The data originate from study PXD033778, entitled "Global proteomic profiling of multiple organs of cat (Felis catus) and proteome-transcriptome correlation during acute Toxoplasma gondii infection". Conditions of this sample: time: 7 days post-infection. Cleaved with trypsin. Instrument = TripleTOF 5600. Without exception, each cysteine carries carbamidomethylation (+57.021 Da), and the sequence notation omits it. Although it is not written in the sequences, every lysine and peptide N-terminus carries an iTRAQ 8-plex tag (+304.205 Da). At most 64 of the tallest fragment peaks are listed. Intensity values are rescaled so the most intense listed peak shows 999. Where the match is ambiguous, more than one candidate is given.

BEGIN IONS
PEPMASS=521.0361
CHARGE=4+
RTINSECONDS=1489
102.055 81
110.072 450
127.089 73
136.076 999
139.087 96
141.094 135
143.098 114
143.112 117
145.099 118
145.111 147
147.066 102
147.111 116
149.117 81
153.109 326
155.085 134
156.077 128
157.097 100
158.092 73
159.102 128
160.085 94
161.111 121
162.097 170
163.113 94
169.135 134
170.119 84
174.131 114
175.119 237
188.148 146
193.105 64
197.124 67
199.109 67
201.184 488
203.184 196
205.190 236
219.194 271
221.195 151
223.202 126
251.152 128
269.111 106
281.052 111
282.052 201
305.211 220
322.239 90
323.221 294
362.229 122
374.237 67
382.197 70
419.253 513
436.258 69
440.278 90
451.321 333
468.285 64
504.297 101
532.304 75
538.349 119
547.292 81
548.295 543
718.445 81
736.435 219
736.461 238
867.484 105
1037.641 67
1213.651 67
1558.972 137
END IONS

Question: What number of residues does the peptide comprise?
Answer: The peptide has 13 residues.

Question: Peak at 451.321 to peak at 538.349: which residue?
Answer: It works out to 87.028, which fits serine (S) (residue mass 87.032).

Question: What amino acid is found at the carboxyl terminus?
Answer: Lysine, i.e. K.

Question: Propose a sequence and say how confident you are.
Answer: NEYGPVLHMPTSK [very high]

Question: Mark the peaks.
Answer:
ion	m/z
y1	451.321
y2	538.349
y4	736.461
y5	867.484
b1	419.253
b2	548.295
y4-H2O	718.445
imm(E)	102.055
imm(H)	110.072
imm(Y)	136.076
cleaved tag	305.211

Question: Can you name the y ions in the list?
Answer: y1, y2, y4 and y5.

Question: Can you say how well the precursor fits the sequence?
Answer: The computed m/z is 521.0382; the error is therefore -4.0 ppm.

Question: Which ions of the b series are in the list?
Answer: b1 and b2.

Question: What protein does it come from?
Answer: Pleiotropic regulator 1 (PLRG1, A0ABI7Z1P8), residues 50 to 62.